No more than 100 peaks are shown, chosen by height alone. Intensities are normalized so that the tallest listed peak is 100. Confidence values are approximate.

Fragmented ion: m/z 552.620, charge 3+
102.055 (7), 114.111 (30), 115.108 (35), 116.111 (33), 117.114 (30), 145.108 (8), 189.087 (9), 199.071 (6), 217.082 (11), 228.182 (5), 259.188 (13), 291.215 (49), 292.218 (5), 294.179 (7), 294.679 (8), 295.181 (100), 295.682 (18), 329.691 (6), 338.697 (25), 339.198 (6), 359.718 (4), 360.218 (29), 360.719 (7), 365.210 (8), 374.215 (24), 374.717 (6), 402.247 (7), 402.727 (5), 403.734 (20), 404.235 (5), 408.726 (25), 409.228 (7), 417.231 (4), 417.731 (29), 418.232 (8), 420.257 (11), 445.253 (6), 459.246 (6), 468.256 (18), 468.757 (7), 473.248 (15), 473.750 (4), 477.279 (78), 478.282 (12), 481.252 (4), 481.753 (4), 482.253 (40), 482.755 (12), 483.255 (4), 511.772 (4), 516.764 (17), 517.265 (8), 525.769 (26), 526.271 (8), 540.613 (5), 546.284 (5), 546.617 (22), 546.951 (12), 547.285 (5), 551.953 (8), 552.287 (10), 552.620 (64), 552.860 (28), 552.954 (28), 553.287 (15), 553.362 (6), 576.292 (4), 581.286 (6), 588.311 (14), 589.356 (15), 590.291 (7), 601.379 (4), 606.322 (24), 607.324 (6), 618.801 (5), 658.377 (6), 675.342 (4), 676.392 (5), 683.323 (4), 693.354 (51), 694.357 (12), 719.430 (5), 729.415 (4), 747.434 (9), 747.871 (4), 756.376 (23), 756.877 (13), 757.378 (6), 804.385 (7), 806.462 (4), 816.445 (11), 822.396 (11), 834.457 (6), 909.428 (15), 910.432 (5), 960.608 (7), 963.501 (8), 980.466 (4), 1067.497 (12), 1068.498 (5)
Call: [+144.1021]-GK[+144.1021]DSASESEGEK[+144.1021] (prob. 99%)
PTMs: an iTRAQ 4-plex tag on the N-terminus, an iTRAQ 4-plex tag on K2 and an iTRAQ 4-plex tag on K12; Chemical formula: C59[13C]9H114N17[15N]3O27; Calculated monoisotopic mass: 1654.8375 Da; Protein's organism: Mus musculus
Ions assigned:
295.181  b3++
477.279  y3
552.620  precursor+++
693.354  y5
291.215  y1
482.253  b7++
115.108  reporter ion
116.111  reporter ion
114.111  reporter ion
117.114  reporter ion
417.731  b6++
552.954  precursor+++ isotope
525.769  b8++
408.726  b6-H2O++
338.697  b4++
374.215  b5++
606.322  y4
546.617  precursor-H2O+++
295.682  b3++ isotope
516.764  b8-H2O++
589.356  b3
553.287  precursor+++ 2nd isotope
909.428  y7
473.248  b7-H2O++
588.311  y4-H2O
1067.497  y9
482.755  b7++ isotope
546.951  precursor-H2O+++ isotope
694.357  y5 isotope
478.282  y3 isotope
816.445  b6-H2O
822.396  y6
217.082  SE internal
420.257  y2
189.087  SE-CO internal
418.232  b6++ isotope
365.210  b5-H2O++
526.271  b8++ isotope
145.108  whole tag
963.501  b7
517.265  b8-H2O++ isotope
402.247  y2-H2O
102.055  imm E
590.291  b9++
409.228  b6-H2O++ isotope
804.385  y6-H2O
329.691  b4-H2O++
834.457  b6
607.324  y4 isotope
339.198  b4++ isotope
581.286  b9-H2O++
199.071  SE-H2O internal
658.377  b4-H2O
374.717  b5++ isotope
547.285  precursor-H2O+++ 2nd isotope
618.801  b10++
1068.498  y9 isotope
676.392  b4
910.432  y7 isotope
292.218  y1 isotope
729.415  b5-H2O
473.750  b7-H2O++ isotope
675.342  y5-H2O
683.323  b11++
806.462  a6
980.466  y8
483.255  b7++ 2nd isotope

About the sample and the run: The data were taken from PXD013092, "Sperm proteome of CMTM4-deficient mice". The biological material was derived from Mus musculus. Experimental condition: material: sperm; itraq mix: Cmtm4 knockout and wild type. Protein cleavage by trypsin. MS used: Q Exactive.